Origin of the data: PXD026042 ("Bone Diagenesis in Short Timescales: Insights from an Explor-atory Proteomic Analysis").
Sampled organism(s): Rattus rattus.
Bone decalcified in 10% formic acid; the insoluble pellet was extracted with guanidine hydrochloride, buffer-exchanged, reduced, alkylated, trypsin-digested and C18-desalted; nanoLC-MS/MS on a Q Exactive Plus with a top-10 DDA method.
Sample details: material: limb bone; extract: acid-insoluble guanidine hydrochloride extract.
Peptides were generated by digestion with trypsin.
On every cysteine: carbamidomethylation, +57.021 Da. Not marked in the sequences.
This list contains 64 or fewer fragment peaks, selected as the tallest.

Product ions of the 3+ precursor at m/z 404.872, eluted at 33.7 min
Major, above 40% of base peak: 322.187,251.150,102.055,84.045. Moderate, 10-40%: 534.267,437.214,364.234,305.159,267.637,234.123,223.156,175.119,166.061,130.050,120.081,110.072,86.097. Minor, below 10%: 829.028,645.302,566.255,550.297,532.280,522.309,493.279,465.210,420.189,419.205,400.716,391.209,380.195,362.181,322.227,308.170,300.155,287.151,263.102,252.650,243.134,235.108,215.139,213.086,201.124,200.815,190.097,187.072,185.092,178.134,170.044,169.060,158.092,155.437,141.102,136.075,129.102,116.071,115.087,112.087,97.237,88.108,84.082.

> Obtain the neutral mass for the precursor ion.
1211.594 Da, obtained as 3 × (m/z − 1.00728).

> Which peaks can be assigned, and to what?
y2 = 322.187, b2 = 251.150, immonium E-H2O = 84.045, immonium E = 102.055, immonium H = 110.072, y3 = 437.214, immonium L/I = 86.097, y4++ = 267.637, y1 = 175.119, b3 = 364.234, y4 = 534.267, a2 = 223.156, immonium F = 120.081, y2-NH3 = 305.159, int(PD) = 213.086, y1-NH3 = 158.092, int(PD-CO) = 185.092, int(EG) = 187.072, int(DF-CO) = 235.108, b5 = 550.297, immonium R-NH3 = 112.087, int(HIE-H2O) = 362.181, y3-H2O = 419.205, int(IEG) = 300.155, int(HIE) = 380.195, int(IE) = 243.134, b4 = 493.279, int(EG-H2O) = 169.060, int(IE-CO) = 215.139, y5-H2O = 645.302, y3-NH3 = 420.189, int(DF) = 263.102

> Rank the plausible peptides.
IHIEGEPDFR - 99%

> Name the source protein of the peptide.
Periostin (Postn, A0A8I6AHK0, Rattus norvegicus), residues 705 to 714 (other genes whose proteins hold it: 1).